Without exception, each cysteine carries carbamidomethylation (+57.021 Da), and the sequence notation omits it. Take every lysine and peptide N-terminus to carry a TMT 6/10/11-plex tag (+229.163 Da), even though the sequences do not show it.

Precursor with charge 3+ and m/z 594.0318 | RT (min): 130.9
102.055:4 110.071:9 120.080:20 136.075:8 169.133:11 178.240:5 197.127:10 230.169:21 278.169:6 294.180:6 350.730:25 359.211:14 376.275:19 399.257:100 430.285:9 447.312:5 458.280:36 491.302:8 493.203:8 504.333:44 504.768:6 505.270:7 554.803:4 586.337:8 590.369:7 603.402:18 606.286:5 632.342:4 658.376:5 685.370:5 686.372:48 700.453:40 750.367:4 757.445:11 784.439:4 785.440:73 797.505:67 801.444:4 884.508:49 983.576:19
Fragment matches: [(376.28, "y1 +K"), (447.31, "y2 +A"), (504.33, "y3 +G"), (603.40, "y4 +V"), (700.45, "y5 +P"), (350.73, "y5++"), (797.51, "y6 +P"), (399.26, "y6++"), (359.21, "b1 +E"), (458.28, "b2 +V"), (686.37, "b4 +PM"), (785.44, "b5 +V"), (884.51, "b6 +V"), (983.58, "b7 +V"), (430.29, "a2"), (658.38, "a4"), (757.45, "a5"), (169.13, "int(VP-CO)"), (197.13, "int(VP)"), (294.18, "int(VPP)"), (102.06, "Imm-E"), (230.17, "cleaved tag")]
Proposed peptide: EVPMVVVPPVGAK 0.99
Mods: only the fixed ones
Precursor error: +0.1 ppm
Share of listed intensity explained: 84%
Cleavages seen: 11 of 12
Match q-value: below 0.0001
Source protein: Ribosome receptor lysine/proline rich domain-containing protein (RRBP1, A0ABI7VW53)
Residues whose order the peaks leave open: P3-M4

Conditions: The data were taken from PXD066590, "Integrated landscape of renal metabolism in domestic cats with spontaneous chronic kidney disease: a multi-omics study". The sample was prepared from Felis catus. Conditions of this sample: material: kidney cortex. Protein digestion was performed with trypsin. Mass spectrometer used: Orbitrap Fusion Lumos.